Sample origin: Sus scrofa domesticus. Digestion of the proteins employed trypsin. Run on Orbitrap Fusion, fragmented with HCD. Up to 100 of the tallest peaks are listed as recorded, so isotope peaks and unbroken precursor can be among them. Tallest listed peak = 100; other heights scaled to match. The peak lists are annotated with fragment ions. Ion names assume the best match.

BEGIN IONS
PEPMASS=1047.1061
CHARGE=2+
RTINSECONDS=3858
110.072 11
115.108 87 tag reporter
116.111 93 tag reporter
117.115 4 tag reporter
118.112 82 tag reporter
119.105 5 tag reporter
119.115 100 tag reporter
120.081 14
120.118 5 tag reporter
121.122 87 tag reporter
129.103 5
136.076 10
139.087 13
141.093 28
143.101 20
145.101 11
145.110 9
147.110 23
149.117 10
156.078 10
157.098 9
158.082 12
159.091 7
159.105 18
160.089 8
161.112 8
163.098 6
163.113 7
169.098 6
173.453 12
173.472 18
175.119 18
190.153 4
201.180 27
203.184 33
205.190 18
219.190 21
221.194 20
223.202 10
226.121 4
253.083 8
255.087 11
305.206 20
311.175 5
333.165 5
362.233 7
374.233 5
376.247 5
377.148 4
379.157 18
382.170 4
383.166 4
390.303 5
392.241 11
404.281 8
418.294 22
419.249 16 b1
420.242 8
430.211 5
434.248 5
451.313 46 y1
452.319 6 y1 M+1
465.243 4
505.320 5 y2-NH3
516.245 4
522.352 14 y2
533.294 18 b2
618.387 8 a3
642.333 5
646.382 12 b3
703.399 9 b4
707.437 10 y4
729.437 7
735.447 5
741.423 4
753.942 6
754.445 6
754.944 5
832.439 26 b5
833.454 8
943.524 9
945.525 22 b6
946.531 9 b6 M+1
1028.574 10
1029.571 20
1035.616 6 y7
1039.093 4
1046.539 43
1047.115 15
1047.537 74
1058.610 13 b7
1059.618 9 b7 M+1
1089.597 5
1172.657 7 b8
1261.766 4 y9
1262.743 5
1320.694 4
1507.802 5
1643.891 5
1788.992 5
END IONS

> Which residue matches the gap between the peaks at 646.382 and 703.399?
The gap comes to 57.017. The residue that fits is glycine (G), residue mass 57.021.

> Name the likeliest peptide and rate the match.
(itraq8)-NNLGELINTLNAAK(itraq8) - confident

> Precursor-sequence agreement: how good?
-6.0 ppm, based on a calculated m/z of 1047.1124.

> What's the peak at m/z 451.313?
The m/z 451.313 peak is y1, meaning the last residue (K), charge 1+.

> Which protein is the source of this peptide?
Triosephosphate isomerase (TPI1, Q29371), residues 20 to 33 (other genes whose proteins hold it: 8).

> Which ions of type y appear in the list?
y1, y2, y4, y7 and y9.